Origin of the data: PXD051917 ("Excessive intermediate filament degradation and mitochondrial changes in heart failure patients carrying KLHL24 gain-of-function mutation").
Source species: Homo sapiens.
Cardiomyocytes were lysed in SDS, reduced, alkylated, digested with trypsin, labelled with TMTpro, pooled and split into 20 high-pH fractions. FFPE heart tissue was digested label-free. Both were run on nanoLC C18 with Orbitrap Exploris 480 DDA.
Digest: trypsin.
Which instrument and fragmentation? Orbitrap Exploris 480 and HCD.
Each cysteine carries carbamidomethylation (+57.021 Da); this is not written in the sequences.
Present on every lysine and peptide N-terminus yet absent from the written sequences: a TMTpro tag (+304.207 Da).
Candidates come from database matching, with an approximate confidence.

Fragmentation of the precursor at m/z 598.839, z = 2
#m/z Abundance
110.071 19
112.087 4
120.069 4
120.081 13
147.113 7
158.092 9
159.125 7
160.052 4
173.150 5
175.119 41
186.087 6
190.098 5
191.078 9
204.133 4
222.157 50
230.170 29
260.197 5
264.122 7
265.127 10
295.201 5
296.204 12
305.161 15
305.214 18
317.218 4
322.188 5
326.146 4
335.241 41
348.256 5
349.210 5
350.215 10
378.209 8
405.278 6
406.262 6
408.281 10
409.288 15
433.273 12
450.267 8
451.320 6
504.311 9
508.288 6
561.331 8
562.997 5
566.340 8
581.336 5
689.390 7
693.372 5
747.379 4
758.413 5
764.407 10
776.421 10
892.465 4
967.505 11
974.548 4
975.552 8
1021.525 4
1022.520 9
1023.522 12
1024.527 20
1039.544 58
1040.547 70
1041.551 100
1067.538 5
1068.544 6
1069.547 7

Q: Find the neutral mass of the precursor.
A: First m/z − 1.00728, then × 2: 1195.663 Da.

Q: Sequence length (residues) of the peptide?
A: It has 8 residues.

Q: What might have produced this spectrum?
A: QAGQSVFR 99%

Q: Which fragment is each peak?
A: {"imm. R-17": 112.09, "imm. F": 120.08, "y1-17": 158.09, "y1": 175.12, "y2-17": 305.16, "cleaved tag": 305.21, "y2": 322.19, "a1": 405.28, "b1": 433.27, "b2": 504.31, "y4": 508.29, "b3": 561.33, "b4": 689.39, "y6": 693.37, "y7-17": 747.38, "b5-18": 758.41, "y7": 764.41, "b5": 776.42}

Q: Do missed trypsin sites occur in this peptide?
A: Missed cleavages: none.

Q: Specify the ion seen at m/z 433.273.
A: The peak at m/z 433.273 is the ion b1, which here means the first residue (Q), charge 1+.

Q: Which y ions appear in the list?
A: y1, y2, y4, y6 and y7.